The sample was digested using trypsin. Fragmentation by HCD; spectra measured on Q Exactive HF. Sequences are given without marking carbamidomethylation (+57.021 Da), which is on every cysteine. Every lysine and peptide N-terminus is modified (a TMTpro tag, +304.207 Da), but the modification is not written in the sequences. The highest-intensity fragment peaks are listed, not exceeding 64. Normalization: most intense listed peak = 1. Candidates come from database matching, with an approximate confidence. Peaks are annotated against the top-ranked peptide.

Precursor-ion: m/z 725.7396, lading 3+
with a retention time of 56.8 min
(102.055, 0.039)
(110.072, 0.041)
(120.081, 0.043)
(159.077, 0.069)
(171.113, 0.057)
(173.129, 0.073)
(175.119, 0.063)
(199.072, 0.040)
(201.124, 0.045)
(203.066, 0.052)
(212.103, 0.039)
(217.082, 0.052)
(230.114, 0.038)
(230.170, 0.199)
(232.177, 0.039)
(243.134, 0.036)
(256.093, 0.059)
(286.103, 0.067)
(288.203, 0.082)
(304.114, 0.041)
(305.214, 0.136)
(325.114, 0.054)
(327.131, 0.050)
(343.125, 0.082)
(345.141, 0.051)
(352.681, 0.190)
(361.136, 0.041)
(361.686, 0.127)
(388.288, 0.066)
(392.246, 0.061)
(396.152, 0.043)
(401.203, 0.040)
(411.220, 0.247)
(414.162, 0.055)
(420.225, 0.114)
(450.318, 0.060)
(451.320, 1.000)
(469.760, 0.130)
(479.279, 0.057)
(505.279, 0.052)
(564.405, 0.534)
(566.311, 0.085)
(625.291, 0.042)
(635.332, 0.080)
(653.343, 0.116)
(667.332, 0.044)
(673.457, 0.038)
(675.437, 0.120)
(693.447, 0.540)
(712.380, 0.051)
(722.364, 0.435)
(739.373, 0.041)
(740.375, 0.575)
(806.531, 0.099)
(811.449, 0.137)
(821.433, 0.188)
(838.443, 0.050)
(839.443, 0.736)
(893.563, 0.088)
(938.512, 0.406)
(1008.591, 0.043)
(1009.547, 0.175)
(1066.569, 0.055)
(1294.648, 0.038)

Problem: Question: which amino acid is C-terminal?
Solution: Lysine, K.

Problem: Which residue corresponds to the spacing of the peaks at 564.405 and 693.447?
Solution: Gap: 129.042 | Match: glutamate (E) | Residue mass: 129.043

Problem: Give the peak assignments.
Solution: y(1) (451.32) | b(6) (839.44) | b(5) (740.38) | y(3) (693.45) | y(2) (564.41) | b(5)-H2O (722.36) | b(7) (938.51) | b(6)-H2O (821.43) | b(8) (1009.55) | a(6) (811.45) | intact tag (305.21) | y(3)-H2O (675.44) | b(4) (653.34) | y(4) (806.53) | y(5) (893.56) | b(3) (566.31) | b(4)-H2O (635.33) | int. SI-CO (173.13) | int. GT (159.08) | int. TDS-H2O (286.10) | b(1) (392.25) | b(2) (479.28) | int. VA (171.11) | b(9) (1066.57) | int. TD (217.08) | int. DS (203.07) | a(5) (712.38) | int. AGTD (345.14) | int. SI (201.12) | y(6) (1008.59) | int. TDS (304.11) | int. GTDS (361.14) | int. TD-H2O (199.07) | int. AGT-H2O (212.10) | imm. E (102.06) | int. AGT (230.11) | int. IE (243.13)

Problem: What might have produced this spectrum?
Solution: SSSSSVVAGTDSIEIK
ID confidence: very high

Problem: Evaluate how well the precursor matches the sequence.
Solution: That is an error of +1.9 ppm, since the calculated m/z is 725.7382.

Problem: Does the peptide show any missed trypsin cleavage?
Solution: No missed cleavages.